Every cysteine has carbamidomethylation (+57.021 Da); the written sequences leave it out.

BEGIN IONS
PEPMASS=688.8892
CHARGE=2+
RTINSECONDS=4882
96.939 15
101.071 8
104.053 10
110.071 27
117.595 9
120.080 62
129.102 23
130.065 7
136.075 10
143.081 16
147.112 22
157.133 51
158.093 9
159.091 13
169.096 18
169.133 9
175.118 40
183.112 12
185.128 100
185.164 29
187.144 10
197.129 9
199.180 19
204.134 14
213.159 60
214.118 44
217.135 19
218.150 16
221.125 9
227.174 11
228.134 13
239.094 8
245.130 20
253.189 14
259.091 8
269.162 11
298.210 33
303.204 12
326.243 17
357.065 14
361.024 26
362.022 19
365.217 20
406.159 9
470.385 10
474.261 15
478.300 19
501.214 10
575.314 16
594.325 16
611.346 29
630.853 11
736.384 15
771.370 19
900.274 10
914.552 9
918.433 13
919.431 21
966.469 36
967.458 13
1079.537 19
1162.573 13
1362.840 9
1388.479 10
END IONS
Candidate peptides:
1) LALLTEEELFAK: 90%
Molecular formula: C64H105N13O20; Monoisotopic mass: 1375.7599 Da; Precursor error: +2.9 ppm; Bond coverage: 8 of 11; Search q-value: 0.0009; Source protein: Transcription-repair-coupling factor (mfd, A0A0K2GJ73); Protein positions: 447-458; Protein's organism: Nitrospira moscoviensis
Explained peaks: 120.080 is F immonium, 129.102 is y1-18, 147.112 is y1, 157.133 is a2, 185.128 is b2, 218.150 is y2, 298.210 is b3, 365.217 is y3, 478.300 is y4, 501.214 is internal EEEL, 736.384 is y6, 966.469 is y8

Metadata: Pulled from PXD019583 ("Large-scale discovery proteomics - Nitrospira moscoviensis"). Taxonomy: Nitrospira moscoviensis. Experimental condition: run type: fraction series; strain: M-1; genome: NZ_CP011801.1; material: cells; medium: NOB mineral salts medium with nitrite; setting: membrane bioreactor, steady state; extract: soluble protein fraction, high pH reversed-phase fractionated; fraction: high pH fraction 8. For digestion, trypsin was used. The data come from Q Exactive.